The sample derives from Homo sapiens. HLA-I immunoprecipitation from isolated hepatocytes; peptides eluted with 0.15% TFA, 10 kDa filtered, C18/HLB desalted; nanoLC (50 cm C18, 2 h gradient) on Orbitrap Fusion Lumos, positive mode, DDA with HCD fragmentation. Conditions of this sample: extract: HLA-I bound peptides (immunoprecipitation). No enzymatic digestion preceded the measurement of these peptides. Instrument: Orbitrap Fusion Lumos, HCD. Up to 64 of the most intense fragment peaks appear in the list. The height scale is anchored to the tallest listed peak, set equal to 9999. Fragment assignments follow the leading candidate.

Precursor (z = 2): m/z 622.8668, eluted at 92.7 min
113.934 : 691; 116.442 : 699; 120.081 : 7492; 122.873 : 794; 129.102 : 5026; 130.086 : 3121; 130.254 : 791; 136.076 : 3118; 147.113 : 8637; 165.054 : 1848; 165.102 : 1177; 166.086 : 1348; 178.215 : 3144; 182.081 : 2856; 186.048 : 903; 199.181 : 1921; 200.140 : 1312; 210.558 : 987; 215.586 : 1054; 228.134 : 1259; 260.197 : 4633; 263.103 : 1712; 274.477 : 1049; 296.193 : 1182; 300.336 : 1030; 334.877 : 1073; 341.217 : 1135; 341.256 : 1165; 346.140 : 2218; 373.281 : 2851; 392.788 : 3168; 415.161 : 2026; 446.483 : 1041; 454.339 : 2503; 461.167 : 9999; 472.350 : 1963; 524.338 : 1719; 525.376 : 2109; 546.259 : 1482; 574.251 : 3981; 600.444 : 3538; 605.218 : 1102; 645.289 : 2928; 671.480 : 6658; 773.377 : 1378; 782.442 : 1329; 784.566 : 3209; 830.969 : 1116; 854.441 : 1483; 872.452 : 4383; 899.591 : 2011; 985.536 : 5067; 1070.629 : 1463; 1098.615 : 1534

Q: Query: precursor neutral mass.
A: The expression (m/z − 1.00728) × 2 evaluates to 1243.719 Da.

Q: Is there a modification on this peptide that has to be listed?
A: Yes; cyclisation to pyroglutamate on the N-terminus.

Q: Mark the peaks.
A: 147.113 y1; 260.197 y2; 373.281 y3; 472.350 y4; 600.444 y5; 671.480 y6; 784.566 y7; 392.788 y7^2; 899.591 y8; 346.140 b3; 461.167 b4; 574.251 b5; 645.289 b6; 773.377 b7; 872.452 b8; 985.536 b9; 1098.615 b10; 129.102 y1-18; 130.086 y1-17; 454.339 y4-18; 854.441 b8-18; 546.259 a5; 1070.629 a10; 200.140 internal AK; 263.103 internal FD; 341.256 internal KVL; 120.081 immonium F

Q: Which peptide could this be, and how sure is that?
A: (pyro)-QSFDLAKVLLK
How sure: confident, 99%
Competing matches: none close

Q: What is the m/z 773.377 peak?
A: The peak at m/z 773.377 is the ion b7, which here means the first 7 residues (QSFDLAK), charge 1+.

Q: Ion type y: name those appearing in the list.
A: y1, y2, y3, y4, y5, y6, y7 and y8.